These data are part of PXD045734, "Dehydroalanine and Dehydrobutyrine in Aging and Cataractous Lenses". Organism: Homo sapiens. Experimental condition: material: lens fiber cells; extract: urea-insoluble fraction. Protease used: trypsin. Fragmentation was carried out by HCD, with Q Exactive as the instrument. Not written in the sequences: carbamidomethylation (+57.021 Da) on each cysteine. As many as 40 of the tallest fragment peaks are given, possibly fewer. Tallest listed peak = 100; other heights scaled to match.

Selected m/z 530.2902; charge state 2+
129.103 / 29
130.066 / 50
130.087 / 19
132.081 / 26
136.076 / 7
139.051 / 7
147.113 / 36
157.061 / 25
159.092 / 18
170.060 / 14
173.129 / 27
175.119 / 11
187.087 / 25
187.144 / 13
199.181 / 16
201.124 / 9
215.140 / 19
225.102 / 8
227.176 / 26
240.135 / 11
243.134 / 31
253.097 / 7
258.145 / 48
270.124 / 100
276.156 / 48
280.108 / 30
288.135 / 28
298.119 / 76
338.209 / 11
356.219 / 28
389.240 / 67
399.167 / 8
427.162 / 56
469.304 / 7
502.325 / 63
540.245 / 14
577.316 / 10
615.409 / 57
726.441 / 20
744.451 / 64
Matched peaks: 147.113 (y1), 276.156 (y2), 389.240 (y3), 502.325 (y4), 615.409 (y5), 744.451 (y6), 129.103 (y1-H2O), 130.087 (y1-NH3), 258.145 (y2-H2O), 726.441 (y6-H2O), 298.119 (b2-H2O), 427.162 (b3-H2O), 540.245 (b4-H2O), 288.135 (a2), 199.181 (int. LL-CO), 215.140 (int. EL-CO), 227.176 (int. LL), 243.134 (int. EL), 338.209 (int. ELL-H2O), 356.219 (int. ELL), 469.304 (int. ELLL), 159.092 (Imm-W)
Ranking:
1) Q(+0.98)WELLLEK [0.99]
Molecular formula: C50H78N10O15
Calculated monoisotopic mass: 1058.5648 Da
Explained intensity: 67%
Bonds covered: 6 of 7
Protein match: Spectrin alpha chain, non-erythrocytic 1 (SPTAN1, Q13813)
Position in protein: 130-137
Species: Homo sapiens
Neutral mass: 1058.566 Da
Residues whose order the peaks leave open: Q1-W2